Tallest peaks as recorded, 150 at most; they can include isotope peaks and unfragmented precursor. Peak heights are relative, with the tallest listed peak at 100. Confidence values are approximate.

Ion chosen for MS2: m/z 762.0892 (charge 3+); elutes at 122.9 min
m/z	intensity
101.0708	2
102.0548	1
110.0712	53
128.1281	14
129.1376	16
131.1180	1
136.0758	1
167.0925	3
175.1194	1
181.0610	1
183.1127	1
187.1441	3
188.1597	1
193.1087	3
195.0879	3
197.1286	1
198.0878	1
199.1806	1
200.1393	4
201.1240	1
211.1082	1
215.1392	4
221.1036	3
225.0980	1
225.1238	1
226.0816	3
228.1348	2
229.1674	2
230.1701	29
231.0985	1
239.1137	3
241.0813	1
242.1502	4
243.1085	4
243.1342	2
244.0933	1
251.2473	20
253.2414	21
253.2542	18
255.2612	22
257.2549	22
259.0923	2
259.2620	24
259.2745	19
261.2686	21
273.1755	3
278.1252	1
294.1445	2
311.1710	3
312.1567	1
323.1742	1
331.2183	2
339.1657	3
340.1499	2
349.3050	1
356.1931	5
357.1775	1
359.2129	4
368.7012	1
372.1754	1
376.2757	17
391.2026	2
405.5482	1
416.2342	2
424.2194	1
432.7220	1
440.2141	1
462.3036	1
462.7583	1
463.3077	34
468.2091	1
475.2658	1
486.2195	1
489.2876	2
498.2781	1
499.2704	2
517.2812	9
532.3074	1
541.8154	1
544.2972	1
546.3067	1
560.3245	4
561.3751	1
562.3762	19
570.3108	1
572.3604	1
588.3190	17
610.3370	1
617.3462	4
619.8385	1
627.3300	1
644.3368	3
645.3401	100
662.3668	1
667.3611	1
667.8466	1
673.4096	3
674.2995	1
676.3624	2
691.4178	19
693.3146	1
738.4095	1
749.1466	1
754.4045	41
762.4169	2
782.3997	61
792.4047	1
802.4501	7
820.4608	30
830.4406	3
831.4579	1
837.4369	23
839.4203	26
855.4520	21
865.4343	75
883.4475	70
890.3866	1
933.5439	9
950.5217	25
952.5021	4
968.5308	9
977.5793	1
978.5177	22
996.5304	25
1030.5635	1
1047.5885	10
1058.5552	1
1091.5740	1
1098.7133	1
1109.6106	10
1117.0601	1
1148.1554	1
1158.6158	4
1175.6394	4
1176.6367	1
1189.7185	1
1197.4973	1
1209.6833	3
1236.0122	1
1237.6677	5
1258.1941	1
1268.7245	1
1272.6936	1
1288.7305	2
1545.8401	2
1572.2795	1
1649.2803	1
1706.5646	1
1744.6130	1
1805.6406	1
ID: [TMT6plex]-EGTAGHTLLQNIEEVSK[TMT6plex]
Assignment confidence: 99%
Monoisotopic mass: 2283.2476 Da | Explained intensity: 71% | Bonds covered: 16 of 16 | From protein: Nicalin (MGAL_10B066072, A0A8B6BPE2) | Location: 336-352 | Neutral mass: 2283.246 Da | Residues the ladder does not order: none
Fragment ions: 101.0708 = Q immonium; 102.0548 = E immonium; 110.0712 = H immonium; 128.1281 = reporter; 129.1376 = reporter; 167.0925 = int GH-CO; 187.1441 = int TL-CO; 195.0879 = int GH; 197.1286 = int TL-H2O; 200.1393 = int NI-CO; 215.1392 = int TL; 221.1036 = int HT-H2O; 225.1238 = int IE-H2O; 228.1348 = int NI; 230.1701 = cleaved tag; 231.0985 = int EE-CO; 239.1137 = int HT; 241.0813 = int EE-H2O; 242.1502 = int LQ; 243.1085 = int QN; 243.1342 = int IE; 259.0923 = int EE; 273.1755 = y3-NH3²⁺; 331.2183 = a1; 339.1657 = int NIE-H2O; 356.1931 = int LQN; 357.1775 = int NIE; 359.2129 = b1; 372.1754 = int IEE; 376.2757 = y1; 416.2342 = b2; 463.3077 = y2; 486.2195 = int NIEE; 489.2876 = a3; 499.2704 = b3-H2O; 517.2812 = b3; 546.3067 = b9-H2O²⁺; 560.3245 = a4; 562.3762 = y3; 570.3108 = b4-H2O; 588.3190 = b4; 610.3370 = b10-H2O²⁺; 617.3462 = a5; 627.3300 = b5-H2O; 645.3401 = b5; 667.3611 = b11-H2O²⁺; 667.8466 = b11-NH3²⁺; 673.4096 = y4-H2O; 676.3624 = b11²⁺; 691.4178 = y4; 754.4045 = a6; 782.3997 = b6; 802.4501 = y5-H2O; 820.4608 = y5; 855.4520 = a7; 865.4343 = b7-H2O; 883.4475 = b7; 933.5439 = y6; 968.5308 = a8; 978.5177 = b8-H2O; 996.5304 = b8; 1030.5635 = y7-NH3; 1047.5885 = y7; 1109.6106 = b9; 1158.6158 = y8-NH3; 1175.6394 = y8; 1176.6367 = y8 isotope; 1209.6833 = a10; 1237.6677 = b10; 1288.7305 = y9

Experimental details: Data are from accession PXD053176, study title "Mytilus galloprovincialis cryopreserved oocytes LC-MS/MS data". The biological source of the sample is Mytilus galloprovincialis. Recorded for this sample: material: oocytes; multiplexed conditions: seawater control, DMSO 1.5 M, ethylene glycol 1.5 M, each cryoprotectant with flash freezing or monitored slow freezing; fraction: 3. Proteolysis: trypsin. These spectra were measured on LTQ Orbitrap Elite.